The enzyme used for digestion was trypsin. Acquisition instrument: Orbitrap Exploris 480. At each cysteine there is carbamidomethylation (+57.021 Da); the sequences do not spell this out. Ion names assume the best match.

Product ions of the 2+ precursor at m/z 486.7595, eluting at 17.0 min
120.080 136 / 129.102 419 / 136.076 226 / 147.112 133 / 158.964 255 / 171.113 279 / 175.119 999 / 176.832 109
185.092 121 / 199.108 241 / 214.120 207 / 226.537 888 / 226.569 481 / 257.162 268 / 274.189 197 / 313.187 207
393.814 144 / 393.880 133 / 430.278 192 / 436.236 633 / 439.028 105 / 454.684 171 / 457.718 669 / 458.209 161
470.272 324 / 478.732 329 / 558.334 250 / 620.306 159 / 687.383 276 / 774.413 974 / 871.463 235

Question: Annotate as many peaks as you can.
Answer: a2 (171.113), y1 (175.119), PS internal (185.092), b2 (199.108), y4 (430.278), y8++ (436.236), y5 (558.334), y6 (687.383), y7 (774.413), y8 (871.463)

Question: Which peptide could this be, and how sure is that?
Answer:
  TPSEQAALR (99%)

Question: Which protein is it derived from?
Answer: Uncharacterized protein (FOMPIDRAFT_1132135, S8DQM1, Fomitopsis schrenkii), residues 833 to 841.

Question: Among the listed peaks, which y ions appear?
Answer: y1, y4, y5, y6, y7 and y8.

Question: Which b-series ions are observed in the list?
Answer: b2.